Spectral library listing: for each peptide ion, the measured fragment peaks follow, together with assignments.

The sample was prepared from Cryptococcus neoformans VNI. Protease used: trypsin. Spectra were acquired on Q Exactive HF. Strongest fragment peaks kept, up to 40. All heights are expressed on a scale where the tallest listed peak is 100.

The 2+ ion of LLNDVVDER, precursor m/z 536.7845
70.07 30
72.08 30 imm V
74.06 7
84.08 6
86.10 100 imm L/I
87.06 5 imm N
101.07 5
102.06 7 imm E
110.07 9
120.08 9
129.10 14
136.08 14
147.11 9
159.11 13
173.09 4
175.12 13 y1
185.13 4
187.11 10
187.14 4
199.18 71 a2
213.12 14
215.14 8
227.17 34 b2
228.13 6 LN internal
230.08 4 ND internal
241.12 10
243.13 6
299.06 9
304.16 16 y2
341.22 4 b3
419.19 7 y3
456.24 4 b4
501.36 4
518.26 18 y4
526.81 26
617.32 10 y5
639.42 4
732.35 7 y6
832.43 4
846.39 12 y7
Match confidence: very high, 99%

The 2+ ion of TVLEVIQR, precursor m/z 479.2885
70.07 16
72.08 22 imm V
74.06 5 a1
84.04 3 imm E-18
84.08 4
86.10 53 imm L/I
101.07 6 imm Q
102.06 4 imm E
110.07 4
120.08 13
129.07 3
129.10 9
130.09 2
136.08 4
147.11 5
173.13 100 a2
175.12 7 y1
185.16 5 VL-28 internal
199.18 9
201.12 54 b2
203.14 10
212.41 7
213.16 4 VL internal
215.14 8 LE-28 internal
227.17 5
243.13 12 LE internal
249.12 3
267.15 3
277.12 13
279.13 21
303.18 3 y2
314.21 6 b3
342.20 3 VLE internal
379.23 4 y6(2+)
416.26 10 y3
515.33 18 y4
517.27 3
644.37 17 y5
730.42 3
757.45 29 y6
Match confidence: very high, 99%

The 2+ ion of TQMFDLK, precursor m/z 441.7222
56.05 7
70.07 16
72.08 39
74.06 59 a1
84.04 16 imm Q-17
84.08 23 imm K-17
86.10 100 imm L/I
101.07 7 imm Q
102.05 4
104.05 5 imm M
110.07 8
119.08 57
120.08 30 imm F
129.10 39 y1-18
130.09 8 y1-17
136.08 17
147.11 27 y1
173.13 4
175.12 10
195.08 22
201.12 5
202.12 5 a2
204.13 6
212.10 10 b2-18
212.38 9
212.39 13
230.11 58 b2
242.19 6 y2-18
249.16 4
260.20 55 y2
280.65 5
361.15 5 b3
375.22 8 y3
394.14 12 MFD internal
402.68 9
522.29 11 y4
560.30 10
627.32 8
643.41 6
653.33 47 y5
Match confidence: very high, 99%